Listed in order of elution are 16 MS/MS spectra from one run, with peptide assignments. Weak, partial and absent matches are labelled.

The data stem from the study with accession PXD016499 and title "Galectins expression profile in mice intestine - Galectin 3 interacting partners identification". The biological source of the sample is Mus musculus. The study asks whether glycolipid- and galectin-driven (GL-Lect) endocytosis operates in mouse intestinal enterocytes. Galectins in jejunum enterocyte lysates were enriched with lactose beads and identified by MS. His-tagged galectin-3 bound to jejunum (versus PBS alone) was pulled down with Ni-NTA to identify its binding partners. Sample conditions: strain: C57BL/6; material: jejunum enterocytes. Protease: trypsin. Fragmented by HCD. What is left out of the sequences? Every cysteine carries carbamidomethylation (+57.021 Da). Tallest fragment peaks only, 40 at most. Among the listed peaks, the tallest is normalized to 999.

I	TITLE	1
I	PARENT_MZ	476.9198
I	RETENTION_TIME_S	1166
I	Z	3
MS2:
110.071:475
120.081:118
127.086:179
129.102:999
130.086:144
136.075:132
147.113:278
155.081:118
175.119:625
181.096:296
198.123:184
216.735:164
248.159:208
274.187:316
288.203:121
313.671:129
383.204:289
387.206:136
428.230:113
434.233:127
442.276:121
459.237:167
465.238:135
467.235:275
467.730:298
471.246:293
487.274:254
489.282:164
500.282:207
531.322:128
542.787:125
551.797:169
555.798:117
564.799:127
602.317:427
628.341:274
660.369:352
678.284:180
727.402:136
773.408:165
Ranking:
1. (+26)-QATENAKEEVKR (prob. 0.85)
2. none of these (prob. 0.15)
Modified residues: an acetaldehyde adduct on the N-terminus
Theoretical neutral mass: 1427.7369 Da
Precursor mass error: +0.5 ppm
Protein: Elongation factor 1-gamma (Eef1g, Q9D8N0)
Interpreted peaks: a1+ 127.086, b1+ 155.081, y1+ 175.119, a2+ 198.123, parent-NH3+++ 471.246, y8++ 487.274, y4+ 531.322, y9-H2O++ 542.787, y9++ 551.797, y10++ 602.317, y5+ 660.369

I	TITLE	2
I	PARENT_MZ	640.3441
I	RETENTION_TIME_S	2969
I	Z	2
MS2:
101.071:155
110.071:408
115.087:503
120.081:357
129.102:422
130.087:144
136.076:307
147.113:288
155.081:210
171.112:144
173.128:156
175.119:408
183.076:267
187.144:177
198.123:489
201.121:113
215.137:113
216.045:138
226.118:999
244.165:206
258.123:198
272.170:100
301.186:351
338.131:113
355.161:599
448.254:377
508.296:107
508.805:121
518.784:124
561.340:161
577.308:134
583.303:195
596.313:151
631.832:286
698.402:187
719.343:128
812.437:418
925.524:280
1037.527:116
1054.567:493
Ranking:
1. (+26)-AQEINHLFGPK (prob. 0.85)
2. none of these (prob. 0.15)
Modified residues: an acetaldehyde adduct on the N-terminus
Theoretical neutral mass: 1278.6721 Da
Precursor mass error: +1.2 ppm
Protein: Aspartoacylase (Aspa, Q8R3P0)
Interpreted peaks: immonium Q 101.071, immonium H 110.071, immonium F 120.081, y1-H2O+ 129.102, y1-NH3+ 130.087, y1+ 147.113, internal GP 155.081, a2+ 198.123, b2+ 226.118, y2+ 244.165, y3+ 301.186, b3-NH3+ 338.131, b3+ 355.161, y4+ 448.254, y9-H2O++ 518.784, y5+ 561.340, y10-NH3++ 583.303, parent-NH3++ 631.832, y6+ 698.402, b6+ 719.343, y7+ 812.437, y8+ 925.524, y9+ 1054.567

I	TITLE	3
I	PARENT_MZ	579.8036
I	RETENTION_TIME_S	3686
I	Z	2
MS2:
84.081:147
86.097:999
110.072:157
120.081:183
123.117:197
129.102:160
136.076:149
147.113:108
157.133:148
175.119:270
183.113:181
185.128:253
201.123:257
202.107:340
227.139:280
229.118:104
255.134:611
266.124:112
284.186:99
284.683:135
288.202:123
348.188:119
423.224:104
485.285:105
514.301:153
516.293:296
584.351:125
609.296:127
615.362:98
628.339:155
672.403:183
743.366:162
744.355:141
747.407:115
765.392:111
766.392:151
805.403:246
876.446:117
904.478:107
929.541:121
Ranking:
1. (+26)-IDVSVEAASGGK (prob. 0.35)
2. none of these (prob. 0.65)
Interpreted peaks: immonium K-NH3 84.081, immonium L/I 86.097, y1-H2O+ 129.102, y1+ 147.113, a2+ 227.139, b2+ 255.134, y4+ 348.188, b4-H2O+ 423.224, y9+ 805.403, y10+ 904.478

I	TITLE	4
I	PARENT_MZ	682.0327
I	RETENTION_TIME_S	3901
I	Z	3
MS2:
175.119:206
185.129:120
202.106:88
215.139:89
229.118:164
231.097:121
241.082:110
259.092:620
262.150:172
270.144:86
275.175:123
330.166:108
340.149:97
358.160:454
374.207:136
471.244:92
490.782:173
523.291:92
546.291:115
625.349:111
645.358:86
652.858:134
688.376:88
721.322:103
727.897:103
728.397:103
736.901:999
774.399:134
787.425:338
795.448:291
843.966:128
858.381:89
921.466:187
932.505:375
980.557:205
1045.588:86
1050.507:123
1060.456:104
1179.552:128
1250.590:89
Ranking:
1. (ac)-TDVLTPAGTTIHGLHALER (prob. 0.85)
2. none of these (prob. 0.15)
Modified residues: acetylation on the N-terminus
Theoretical neutral mass: 2043.0749 Da
Precursor mass error: +0.7 ppm
Protein: Pyrroline-5-carboxylate reductase 3 (Pycr3, Q9DCC4)
Interpreted peaks: y1+ 175.119, internal AL 185.129, internal LT 215.139, a2+ 231.097, b2-H2O+ 241.082, b2+ 259.092, internal TPA 270.144, a3+ 330.166, b3-H2O+ 340.149, b3+ 358.160, b4+ 471.244, y12++ 652.858, y13++ 688.376, y14-H2O++ 727.897, y14-H2O++ 13C 728.397, y14++ 736.901, y15++ 787.425, y7+ 795.448, y16++ 843.966, y8+ 932.505, y9+ 1045.588

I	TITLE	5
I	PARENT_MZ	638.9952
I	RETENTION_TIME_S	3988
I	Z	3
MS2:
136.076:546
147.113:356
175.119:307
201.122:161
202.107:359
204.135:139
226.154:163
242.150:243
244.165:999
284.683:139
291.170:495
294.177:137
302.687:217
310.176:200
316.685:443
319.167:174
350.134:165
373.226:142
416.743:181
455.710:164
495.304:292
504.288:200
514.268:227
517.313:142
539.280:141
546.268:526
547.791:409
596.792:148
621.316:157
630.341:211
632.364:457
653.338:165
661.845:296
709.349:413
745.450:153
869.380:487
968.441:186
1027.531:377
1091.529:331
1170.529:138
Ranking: no peptide assigned

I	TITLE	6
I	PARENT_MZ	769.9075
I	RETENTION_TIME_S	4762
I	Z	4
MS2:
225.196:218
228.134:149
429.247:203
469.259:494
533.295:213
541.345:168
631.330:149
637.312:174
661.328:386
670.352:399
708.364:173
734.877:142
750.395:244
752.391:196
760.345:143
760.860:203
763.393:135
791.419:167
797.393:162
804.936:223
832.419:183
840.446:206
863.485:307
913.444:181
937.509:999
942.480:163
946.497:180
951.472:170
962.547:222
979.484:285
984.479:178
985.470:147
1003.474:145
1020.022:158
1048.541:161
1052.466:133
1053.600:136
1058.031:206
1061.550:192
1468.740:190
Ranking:
1. (+26)-LLSHCLLVTLASHHPADFTPAVHASLDK (prob. 0.30)
2. none of these (prob. 0.70)
Interpreted peaks: a2+ 225.196, y9++ 469.259, y5+ 533.295, b17+++ 631.330, b5+ 637.312, y6+ 670.352, y14++ 734.877, b6+ 750.395, y7-NH3+ 752.391, b14++ 804.936, y8+ 840.446, b7+ 863.485, y9+ 937.509, b17++ 946.497, b8+ 962.547, b18++ 1020.022, y20++ 1058.031, b19-H2O++ 1061.550, y14+ 1468.740

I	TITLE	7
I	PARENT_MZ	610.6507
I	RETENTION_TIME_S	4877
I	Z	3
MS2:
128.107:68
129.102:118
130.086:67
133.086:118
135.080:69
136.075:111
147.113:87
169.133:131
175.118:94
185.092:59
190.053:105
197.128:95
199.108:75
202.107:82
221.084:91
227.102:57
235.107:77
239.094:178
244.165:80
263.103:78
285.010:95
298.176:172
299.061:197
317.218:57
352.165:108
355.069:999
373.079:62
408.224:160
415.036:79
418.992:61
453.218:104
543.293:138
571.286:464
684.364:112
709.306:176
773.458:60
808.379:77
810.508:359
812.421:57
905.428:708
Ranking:
1. (+26)-LGPNYLQIPVNCPYR (prob. 0.90)
Modified residues: an acetaldehyde adduct on the N-terminus
Theoretical neutral mass: 1828.9294 Da
Precursor mass error: +0.5 ppm
Interpreted peaks: immonium Y 136.075, a2+ 169.133, y1+ 175.118, b2+ 197.128, b4+ 408.224, y7++ 453.218, a5+ 543.293, b5+ 571.286, b6+ 684.364, y5+ 709.306, y6+ 808.379, b7+ 812.421, y7+ 905.428

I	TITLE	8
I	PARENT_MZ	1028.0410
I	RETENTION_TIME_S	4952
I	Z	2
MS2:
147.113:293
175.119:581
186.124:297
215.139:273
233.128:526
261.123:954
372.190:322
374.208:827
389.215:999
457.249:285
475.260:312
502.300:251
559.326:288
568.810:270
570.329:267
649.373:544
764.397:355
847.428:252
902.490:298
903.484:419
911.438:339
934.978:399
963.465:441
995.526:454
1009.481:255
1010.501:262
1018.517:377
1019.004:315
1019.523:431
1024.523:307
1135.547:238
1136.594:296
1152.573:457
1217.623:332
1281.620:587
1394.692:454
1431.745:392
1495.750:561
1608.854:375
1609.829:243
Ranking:
1. GKPYLTLEQLM(ox)DFINQK selected as M+1 (prob. 0.99)
Modified residues: oxidation on M11
Theoretical neutral mass: 2053.0554 Da
Protein: 1-phosphatidylinositol 4,5-bisphosphate phosphodiesterase beta-3 (Plcb3, P51432)
Interpreted peaks: y1+ 147.113, b2+ 186.124, internal LT 215.139, internal PY-CO 233.128, internal PY 261.123, y3-NH3+ 372.190, internal PYL 374.208, y3+ 389.215, internal PYLT 475.260, y4+ 502.300, b5+ 559.326, y5+ 649.373, y6+ 764.397, y7-CH4SO+ 847.428, b8+ 902.490, y7+ 911.438, y15++ 934.978, y8+ 1024.523, y9-NH3+ 1135.547, y9+ 1152.573, y10-CH4SO+ 1217.623, y10+ 1281.620, y11+ 1394.692, y12-CH4SO+ 1431.745, y12+ 1495.750, y13+ 1608.854

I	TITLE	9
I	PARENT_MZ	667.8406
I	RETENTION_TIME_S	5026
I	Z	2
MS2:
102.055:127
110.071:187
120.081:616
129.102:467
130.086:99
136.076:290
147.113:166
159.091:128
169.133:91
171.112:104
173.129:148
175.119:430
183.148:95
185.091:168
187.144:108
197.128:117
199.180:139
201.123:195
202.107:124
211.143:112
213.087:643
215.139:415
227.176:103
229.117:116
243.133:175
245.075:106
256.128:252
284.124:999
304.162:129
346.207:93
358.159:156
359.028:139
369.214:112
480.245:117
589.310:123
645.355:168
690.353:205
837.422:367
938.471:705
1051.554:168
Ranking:
1. (+26)-EGAITFTWVER (prob. 0.90)
Modified residues: an acetaldehyde adduct on the N-terminus
Theoretical neutral mass: 1333.6667 Da
Precursor mass error: -0.0 ppm
Protein: Signal transducer and activator of transcription 1 (Stat1, P42225)
Interpreted peaks: immonium E 102.055, immonium F 120.081, immonium W 159.091, y1+ 175.119, a2+ 185.091, internal IT-CO 187.144, internal IT-H2O 197.128, internal VE-CO 201.123, b2+ 213.087, internal IT 215.139, internal VE 229.117, a3+ 256.128, b3+ 284.124, y2+ 304.162, b5-H2O+ 480.245, y4+ 589.310, y5+ 690.353, y6+ 837.422, y7+ 938.471, y8+ 1051.554

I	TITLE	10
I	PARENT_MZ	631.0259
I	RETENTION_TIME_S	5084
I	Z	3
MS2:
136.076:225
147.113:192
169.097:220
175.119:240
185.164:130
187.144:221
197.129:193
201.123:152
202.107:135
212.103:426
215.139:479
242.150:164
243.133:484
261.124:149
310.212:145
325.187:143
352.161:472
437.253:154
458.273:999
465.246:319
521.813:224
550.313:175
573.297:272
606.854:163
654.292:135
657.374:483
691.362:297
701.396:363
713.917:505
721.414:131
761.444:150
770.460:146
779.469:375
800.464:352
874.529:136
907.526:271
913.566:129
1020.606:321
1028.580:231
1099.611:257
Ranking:
1. (+26)-GGPNIITLADIVKDPVSR (prob. 0.85)
2. none of these (prob. 0.15)
Modified residues: an acetaldehyde adduct on the N-terminus
Theoretical neutral mass: 1890.0575 Da
Precursor mass error: -0.8 ppm
Protein: Casein kinase II subunit alpha (Csnk2a1, Q60737)
Interpreted peaks: y1+ 175.119, internal IT-CO 187.144, internal PV 197.129, internal PN 212.103, internal IT 215.139, internal PNI 325.187, b4+ 352.161, a5+ 437.253, y4+ 458.273, b5+ 465.246, y10++ 550.313, y5+ 573.297, y11++ 606.854, y12++ 657.374, y6+ 701.396, y13++ 713.917, y14++ 770.460, y7+ 800.464, y9+ 1028.580, y10+ 1099.611

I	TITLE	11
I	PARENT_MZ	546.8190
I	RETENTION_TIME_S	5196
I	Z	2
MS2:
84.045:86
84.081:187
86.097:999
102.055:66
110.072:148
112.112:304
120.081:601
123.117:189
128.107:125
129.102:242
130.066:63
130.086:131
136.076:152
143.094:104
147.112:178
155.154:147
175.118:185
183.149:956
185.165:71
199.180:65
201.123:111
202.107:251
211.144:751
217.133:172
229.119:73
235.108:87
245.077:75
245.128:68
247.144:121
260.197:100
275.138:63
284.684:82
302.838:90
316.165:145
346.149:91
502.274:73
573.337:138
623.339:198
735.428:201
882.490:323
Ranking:
1. (+26)-IAFSTSSLLK (prob. 0.35)
2. none of these (prob. 0.65)
Interpreted peaks: immonium K-NH3 84.081, immonium L/I 86.097, a1+ 112.112, immonium F 120.081, y1-H2O+ 129.102, y1-NH3+ 130.086, y1+ 147.112, a2+ 183.149, internal SL 201.123, b2+ 211.144, internal FS 235.108, y2+ 260.197, y7+ 735.428, y8+ 882.490

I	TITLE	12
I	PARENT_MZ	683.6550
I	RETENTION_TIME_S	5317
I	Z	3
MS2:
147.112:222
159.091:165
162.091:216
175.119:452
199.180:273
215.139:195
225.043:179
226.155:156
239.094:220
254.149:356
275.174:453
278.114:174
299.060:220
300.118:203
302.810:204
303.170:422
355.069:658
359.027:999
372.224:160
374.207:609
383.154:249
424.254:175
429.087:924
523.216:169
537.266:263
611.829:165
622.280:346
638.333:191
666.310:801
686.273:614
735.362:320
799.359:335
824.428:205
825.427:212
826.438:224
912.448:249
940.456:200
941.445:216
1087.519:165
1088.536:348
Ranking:
1. (+26)-LYAYEPSDTALLYDNM(ox)K (prob. 0.90)
Modified residues: an acetaldehyde adduct on the N-terminus and oxidation on M16
Theoretical neutral mass: 2047.9449 Da
Precursor mass error: -0.8 ppm
Protein: Anterior gradient protein 2 homolog (Agr2, O88312)
Interpreted peaks: y1+ 147.112, a2+ 275.174, internal PSD 300.118, b2+ 303.170, b3+ 374.207, y4+ 523.216, b4+ 537.266, y5-CH4SO+ 622.280, b5+ 666.310, y5+ 686.273, y6-CH4SO+ 735.362, y6+ 799.359, y7+ 912.448

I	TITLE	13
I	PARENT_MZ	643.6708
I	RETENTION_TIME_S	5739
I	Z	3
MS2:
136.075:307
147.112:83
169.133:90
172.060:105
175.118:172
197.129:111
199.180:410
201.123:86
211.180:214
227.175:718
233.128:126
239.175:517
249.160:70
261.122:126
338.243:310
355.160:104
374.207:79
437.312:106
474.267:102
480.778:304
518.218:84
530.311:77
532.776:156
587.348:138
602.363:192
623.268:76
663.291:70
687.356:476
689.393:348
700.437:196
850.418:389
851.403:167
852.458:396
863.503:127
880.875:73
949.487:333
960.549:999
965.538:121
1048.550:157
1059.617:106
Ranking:
1. (ac)-AASTYSLDILYSGSGILR (prob. 0.35)
2. none of these (prob. 0.65)
Interpreted peaks: immonium Y 136.075, y1+ 175.118, b4-H2O+ 355.160, y9-H2O++ 474.267, b5-H2O+ 518.218, y6+ 602.363, b6+ 623.268, y7+ 689.393, y8+ 852.458, y9+ 965.538

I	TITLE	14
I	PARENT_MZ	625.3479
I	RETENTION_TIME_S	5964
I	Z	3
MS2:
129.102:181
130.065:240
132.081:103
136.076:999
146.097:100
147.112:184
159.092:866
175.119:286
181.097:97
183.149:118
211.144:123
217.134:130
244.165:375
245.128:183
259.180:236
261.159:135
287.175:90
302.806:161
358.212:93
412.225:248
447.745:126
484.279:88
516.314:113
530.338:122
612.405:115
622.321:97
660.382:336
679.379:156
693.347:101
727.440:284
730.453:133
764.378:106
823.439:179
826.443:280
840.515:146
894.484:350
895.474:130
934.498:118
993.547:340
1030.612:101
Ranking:
1. ESYPFLPTVIDGVVLPK (prob. 0.85)
2. none of these (prob. 0.15)
Modified residues: none
Theoretical neutral mass: 1873.0237 Da
Precursor mass error: -1.0 ppm
Interpreted peaks: y1-H2O+ 129.102, immonium Y 136.076, y1+ 147.112, y2+ 244.165, internal PFL 358.212, y6+ 612.405, y7+ 727.440, y8+ 840.515

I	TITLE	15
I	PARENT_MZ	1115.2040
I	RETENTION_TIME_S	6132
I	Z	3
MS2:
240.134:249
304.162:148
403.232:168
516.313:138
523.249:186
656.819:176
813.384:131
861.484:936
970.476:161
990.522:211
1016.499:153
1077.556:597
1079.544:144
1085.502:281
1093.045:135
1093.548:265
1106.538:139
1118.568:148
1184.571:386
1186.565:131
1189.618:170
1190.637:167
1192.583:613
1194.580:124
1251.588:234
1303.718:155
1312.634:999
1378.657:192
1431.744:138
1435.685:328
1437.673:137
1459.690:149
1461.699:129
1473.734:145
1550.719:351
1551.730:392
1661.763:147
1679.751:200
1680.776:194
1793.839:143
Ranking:
1. (+26)-TVCIYGHLDVQPAALEDGWDSEPFTLVER (prob. 0.30)
2. none of these (prob. 0.70)
Interpreted peaks: internal PAA 240.134, y2+ 304.162, y3+ 403.232, y4+ 516.313, b11++ 656.819, y7+ 861.484, b8+ 970.476, y8+ 990.522, y18++ 1016.499, y9+ 1077.556, b9+ 1085.502, b10+ 1184.571, y10+ 1192.583, b11+ 1312.634, y11+ 1378.657, y12+ 1435.685, y13+ 1550.719, y13+ 13C 1551.730, y14-H2O+ 1661.763, y14+ 1679.751

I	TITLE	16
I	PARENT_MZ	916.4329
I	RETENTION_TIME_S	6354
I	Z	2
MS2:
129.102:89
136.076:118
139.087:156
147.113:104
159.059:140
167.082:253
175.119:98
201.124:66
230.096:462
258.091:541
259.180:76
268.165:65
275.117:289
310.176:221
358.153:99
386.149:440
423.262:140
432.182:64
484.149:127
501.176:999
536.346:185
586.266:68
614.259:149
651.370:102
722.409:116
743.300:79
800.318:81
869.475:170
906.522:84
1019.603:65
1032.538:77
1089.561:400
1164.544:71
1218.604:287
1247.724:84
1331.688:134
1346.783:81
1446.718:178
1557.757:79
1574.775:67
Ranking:
1. (+26)-CAQDLEGYFADLLYK (prob. 0.85)
2. none of these (prob. 0.15)
Modified residues: an acetaldehyde adduct on the N-terminus
Theoretical neutral mass: 1830.8498 Da
Precursor mass error: +0.8 ppm
Protein: Annexin A13 (Anxa13, Q99JG3)
Interpreted peaks: y1-H2O+ 129.102, immonium Y 136.076, y1+ 147.113, a1+ 159.059, a2+ 230.096, b2+ 258.091, y2+ 310.176, a3+ 358.153, b3+ 386.149, y3+ 423.262, b4-NH3+ 484.149, b4+ 501.176, y4+ 536.346, a5+ 586.266, b5+ 614.259, y5+ 651.370, y6+ 722.409, b6+ 743.300, b7+ 800.318, y7+ 869.475, y8+ 1032.538, y9+ 1089.561, y10+ 1218.604, y11+ 1331.688, y12+ 1446.718, y13-NH3+ 1557.757, y13+ 1574.775